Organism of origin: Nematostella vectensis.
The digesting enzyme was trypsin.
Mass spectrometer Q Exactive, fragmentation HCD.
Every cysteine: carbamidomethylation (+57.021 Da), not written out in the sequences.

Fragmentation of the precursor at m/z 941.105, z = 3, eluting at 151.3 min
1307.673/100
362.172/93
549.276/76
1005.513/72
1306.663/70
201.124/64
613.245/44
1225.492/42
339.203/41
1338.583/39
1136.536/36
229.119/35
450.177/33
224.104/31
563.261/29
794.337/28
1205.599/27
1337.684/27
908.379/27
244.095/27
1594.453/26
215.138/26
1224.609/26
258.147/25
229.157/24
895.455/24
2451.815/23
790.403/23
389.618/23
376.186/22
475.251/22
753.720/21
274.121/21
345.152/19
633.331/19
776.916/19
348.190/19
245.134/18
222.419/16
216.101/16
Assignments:
ion	m/z
y4	549.276
y8	1005.513
b10^2	613.245
b10	1225.492
b11	1338.583
y9	1136.536
b6	794.337
b7	908.379
y2-H2O	258.147
y6	790.403
internal DLF	376.186
Candidate: ERETYDNMADLFSIMNTLQCLEK (0.90)
Mods: only the fixed ones | Monoisotopic mass: 2820.2769 Da | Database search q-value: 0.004 | From protein: Vacuolar protein sorting-associated protein 28 homolog (NEMVEDRAFT_v1g95909, A7RWG8) | Protein positions: 17-39